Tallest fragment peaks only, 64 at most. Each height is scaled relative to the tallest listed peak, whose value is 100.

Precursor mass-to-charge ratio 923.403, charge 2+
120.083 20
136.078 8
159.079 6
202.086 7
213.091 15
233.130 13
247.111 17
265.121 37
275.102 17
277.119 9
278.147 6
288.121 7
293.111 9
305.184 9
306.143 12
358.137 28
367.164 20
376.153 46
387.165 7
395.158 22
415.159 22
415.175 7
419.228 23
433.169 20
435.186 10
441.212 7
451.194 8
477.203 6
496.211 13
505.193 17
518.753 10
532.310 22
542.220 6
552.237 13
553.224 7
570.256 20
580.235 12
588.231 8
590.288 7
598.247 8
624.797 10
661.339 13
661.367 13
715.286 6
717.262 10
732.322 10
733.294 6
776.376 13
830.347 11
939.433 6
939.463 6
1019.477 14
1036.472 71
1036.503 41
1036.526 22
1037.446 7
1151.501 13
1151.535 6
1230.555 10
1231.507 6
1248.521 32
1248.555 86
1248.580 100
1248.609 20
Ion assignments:
| m/z | ion |
|---|---|
| 305.184 | y3 +TGK |
| 419.228 | y4 +N |
| 532.310 | y5 +L |
| 661.339 | y6 +E |
| 776.376 | y7 +D |
| 939.433 | y8 +Y |
| 1036.503 | y9 +P |
| 518.753 | y9^2 |
| 1151.535 | y10 +D |
| 1248.580 | y11 +P |
| 624.797 | y11^2 |
| 293.111 | b2 +EY |
| 598.247 | b5 +TGF |
| 1019.477 | y9-17 |
| 1230.555 | y11-18 |
| 275.102 | b2-18 |
| 376.153 | b3-18 |
| 433.169 | b4-18 |
| 580.235 | b5-18 |
| 265.121 | a2 |
| 570.256 | a5 |
| 306.143 | internal TGF |
| 505.193 | internal PYDE |
| 588.231 | internal PDPYD |
| 732.322 | internal PYDELN |
| 120.083 | F immonium |
| 136.078 | Y immonium |
ID: EYTGFPDPYDELNTGK, very high
PTMs: none | Molecular formula: C83H116N18O30 | Calculated mass: 1844.8105 Da | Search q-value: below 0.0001 | Protein: Myoferlin (MYOF, Q9NZM1) | Position in protein: 512-527 | Taxon: Homo sapiens | Precursor neutral mass: 1844.791 Da | Residues the ladder does not order: E1-Y2, T3-F5, T14-K16

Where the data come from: Organism: Homo sapiens. The digesting enzyme was trypsin. Recorded on TripleTOF 5600.